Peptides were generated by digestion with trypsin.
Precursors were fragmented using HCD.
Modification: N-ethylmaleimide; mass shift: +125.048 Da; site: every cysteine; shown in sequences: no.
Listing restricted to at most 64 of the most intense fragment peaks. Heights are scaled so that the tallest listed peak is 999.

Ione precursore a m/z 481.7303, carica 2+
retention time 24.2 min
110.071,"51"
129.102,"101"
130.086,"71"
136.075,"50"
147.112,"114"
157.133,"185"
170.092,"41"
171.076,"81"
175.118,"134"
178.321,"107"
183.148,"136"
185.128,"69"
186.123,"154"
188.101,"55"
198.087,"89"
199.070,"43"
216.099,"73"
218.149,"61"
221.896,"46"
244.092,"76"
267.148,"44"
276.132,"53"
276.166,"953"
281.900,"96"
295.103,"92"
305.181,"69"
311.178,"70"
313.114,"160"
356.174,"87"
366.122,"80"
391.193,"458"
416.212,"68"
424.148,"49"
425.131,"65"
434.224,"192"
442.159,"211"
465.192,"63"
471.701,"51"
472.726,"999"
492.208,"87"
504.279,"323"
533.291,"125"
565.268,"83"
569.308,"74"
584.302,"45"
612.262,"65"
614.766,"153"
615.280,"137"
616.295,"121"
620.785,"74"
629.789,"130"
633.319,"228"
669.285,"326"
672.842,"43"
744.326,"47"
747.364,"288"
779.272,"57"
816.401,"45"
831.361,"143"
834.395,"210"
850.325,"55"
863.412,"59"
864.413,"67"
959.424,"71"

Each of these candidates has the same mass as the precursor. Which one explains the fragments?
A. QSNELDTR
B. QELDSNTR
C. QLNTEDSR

A, which is QSNELDTR. A count of matched b and y ions gives 8 for A, 3 for B and 2 for C.

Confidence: high, 99%
Fragment matches: 175.12 y(1); 188.10 a(2); 198.09 b(2)-H2O; 199.07 b(2)-NH3; 216.10 b(2); 244.09 NE internal; 276.17 y(2); 313.11 b(3)-NH3; 391.19 y(3); 442.16 b(4)-NH3; 472.73 prec-H2O++; 504.28 y(4); 616.30 y(5)-NH3; 633.32 y(5); 669.29 b(6)-H2O; 747.36 y(6); 834.40 y(7)